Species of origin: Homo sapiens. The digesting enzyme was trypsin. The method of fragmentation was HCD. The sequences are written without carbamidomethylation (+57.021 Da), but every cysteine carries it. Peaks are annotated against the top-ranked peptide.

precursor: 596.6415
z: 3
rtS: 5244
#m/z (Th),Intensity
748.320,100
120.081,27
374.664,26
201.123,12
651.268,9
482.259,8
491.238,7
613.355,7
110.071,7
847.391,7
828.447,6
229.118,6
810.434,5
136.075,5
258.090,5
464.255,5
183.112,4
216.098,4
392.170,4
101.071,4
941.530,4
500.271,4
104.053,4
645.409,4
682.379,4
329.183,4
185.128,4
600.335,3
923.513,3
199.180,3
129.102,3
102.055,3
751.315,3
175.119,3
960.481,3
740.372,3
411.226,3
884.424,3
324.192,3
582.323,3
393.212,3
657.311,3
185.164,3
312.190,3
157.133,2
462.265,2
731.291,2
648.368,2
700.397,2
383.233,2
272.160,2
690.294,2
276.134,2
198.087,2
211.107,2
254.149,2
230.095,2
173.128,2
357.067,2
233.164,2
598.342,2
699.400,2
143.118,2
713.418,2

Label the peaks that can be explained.
y1 +R = 175.119; y3 +GC = 392.170; y4 +V = 491.238; y5 +C = 651.268; y6 +P = 748.320; y6 2+ = 374.664; y7 +V = 847.391; y8 +L = 960.481; b2 +EV = 229.118; b5 +LSA = 500.271; b6 +L = 613.355; b8 +SQ = 828.447; b9 +L = 941.530; y6-NH3 = 731.291; b2-H2O = 211.107; b3-H2O = 324.192; b4-H2O = 411.226; b5-H2O = 482.259; b7-H2O = 682.379; b8-H2O = 810.434; b9-H2O = 923.513; a1 = 102.055; a2 = 201.123; int. AL-CO = 157.133; int. AL = 185.128; int. SQ-H2O = 198.087; int. SQ = 216.098; int. PC-CO = 230.095; int. LSA-H2O = 254.149; int. PC = 258.090; int. LSA = 272.160; int. LSQ = 329.183; imm. Q = 101.071

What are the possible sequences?
EVLSALSQLVPCVGCR
How sure: confident, 99%

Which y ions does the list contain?
y1, y3, y4, y5, y6, y7 and y8.

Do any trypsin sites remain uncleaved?
No missed cleavages.

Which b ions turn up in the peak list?
b2, b5, b6, b8 and b9.